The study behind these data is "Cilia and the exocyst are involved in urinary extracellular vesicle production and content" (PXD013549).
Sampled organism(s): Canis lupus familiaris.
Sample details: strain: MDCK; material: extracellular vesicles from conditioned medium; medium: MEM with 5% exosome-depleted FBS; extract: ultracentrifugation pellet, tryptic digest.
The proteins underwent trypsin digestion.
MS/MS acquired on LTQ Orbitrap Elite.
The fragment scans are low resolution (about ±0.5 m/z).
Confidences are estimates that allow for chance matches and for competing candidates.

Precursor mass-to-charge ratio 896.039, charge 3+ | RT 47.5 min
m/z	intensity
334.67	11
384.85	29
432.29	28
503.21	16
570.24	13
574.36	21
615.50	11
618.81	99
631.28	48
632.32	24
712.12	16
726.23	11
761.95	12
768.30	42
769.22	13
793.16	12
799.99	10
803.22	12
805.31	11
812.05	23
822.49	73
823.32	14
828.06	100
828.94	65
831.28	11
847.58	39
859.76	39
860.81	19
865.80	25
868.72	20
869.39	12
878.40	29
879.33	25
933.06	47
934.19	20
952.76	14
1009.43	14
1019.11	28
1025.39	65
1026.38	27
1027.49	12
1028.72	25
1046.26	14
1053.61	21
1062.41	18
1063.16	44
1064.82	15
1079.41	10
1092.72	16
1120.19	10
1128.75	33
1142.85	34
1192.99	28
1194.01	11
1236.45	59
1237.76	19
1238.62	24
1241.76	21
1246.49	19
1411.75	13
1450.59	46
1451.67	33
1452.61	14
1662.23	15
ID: FGPTC(+57.02)SGDKNPC(+57.02)EPNPC(+57.02)HGAAPC(+57.02)R [near certain, 99%]
PTMs: carbamidomethylation on C5, carbamidomethylation on C12, carbamidomethylation on C17 and carbamidomethylation on C23 | Elemental formula: C108H164N36O37S4 | Explained intensity: 61% | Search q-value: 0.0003
Matched peaks: y(3) at 432.29 | y(4) at 503.21 | y(5) at 574.36 | y(6) at 631.28 | y(7) at 768.30 | y(7)²⁺ at 384.85 | y(9) at 1025.39 | y(10)²⁺ at 570.24 | y(11) at 1236.45 | y(11)²⁺ at 618.81 | y(14)²⁺ at 812.05 | y(15)²⁺ at 868.72 | y(16)²⁺ at 933.06 | y(18)²⁺ at 1019.11 | y(19)²⁺ at 1062.41 | y(20)²⁺ at 1142.85 | y(21)²⁺ at 1192.99 | y(22)²⁺ at 1241.76 | y(22)³⁺ at 828.06 | b(13) at 1450.59 | b(13)²⁺ at 726.23 | b(15)²⁺ at 831.28 | b(18)²⁺ at 1028.72 | b(20)²⁺ at 1092.72 | y(19)-H2O²⁺ at 1053.61 | b(15)-H2O²⁺ or b(8) at 822.49 | y(6) iso1 at 632.32 | y(7) iso1 at 769.22 | y(9) iso1 at 1026.38 | b(13) iso1 at 1451.67